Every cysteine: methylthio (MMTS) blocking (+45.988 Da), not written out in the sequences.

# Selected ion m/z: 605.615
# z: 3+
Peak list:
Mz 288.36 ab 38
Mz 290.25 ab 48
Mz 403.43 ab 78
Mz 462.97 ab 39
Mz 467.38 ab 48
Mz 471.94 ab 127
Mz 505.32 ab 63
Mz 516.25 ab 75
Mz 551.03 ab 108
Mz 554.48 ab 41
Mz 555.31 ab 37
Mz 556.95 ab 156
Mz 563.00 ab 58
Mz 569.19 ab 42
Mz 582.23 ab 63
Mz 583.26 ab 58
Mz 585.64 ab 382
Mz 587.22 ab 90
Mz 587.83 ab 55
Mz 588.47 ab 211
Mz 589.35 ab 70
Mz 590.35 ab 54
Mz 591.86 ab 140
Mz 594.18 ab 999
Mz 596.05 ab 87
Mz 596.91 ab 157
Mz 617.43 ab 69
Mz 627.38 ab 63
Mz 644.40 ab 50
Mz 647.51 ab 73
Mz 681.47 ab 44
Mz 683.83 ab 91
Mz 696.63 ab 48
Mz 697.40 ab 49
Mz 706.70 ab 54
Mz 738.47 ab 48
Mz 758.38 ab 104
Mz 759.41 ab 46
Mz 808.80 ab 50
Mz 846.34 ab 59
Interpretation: GAPNNQGN(deam)GASSDQIDLR
ID confidence: medium, 75%
Other candidates: GAPNNQ(deam)GNGASSDQIDLR - very low, 5%; GAPNN(deam)QGNGASSDQIDLR - very low, 5%
The fragments leave the site open.
Source protein: K Homology domain-containing protein (BEMITA_LOCUS12439, A0A9P0AMS1)
Residues: 102-119
Fragment annotation for the leading candidate:
| m/z | ion |
|---|---|
| 516.25 | y_4 |
| 617.43 | y_12^2 |
| 582.23 | b_6 |
| 846.34 | y_7 |
| 644.40 | y_5 |
| 738.47 | y_14^2 |
| 681.47 | y_13^2 |
| 288.36 | y_2 |

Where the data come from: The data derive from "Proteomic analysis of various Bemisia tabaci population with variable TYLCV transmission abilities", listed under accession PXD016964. This sample is of Bemisia tabaci origin. Conditions of this sample: material: whole adult insects; medium: cotton seedlings. Protein cleavage by trypsin. The mass spectrometer was LTQ Orbitrap Velos. Fragment m/z values are accurate only to about 0.5.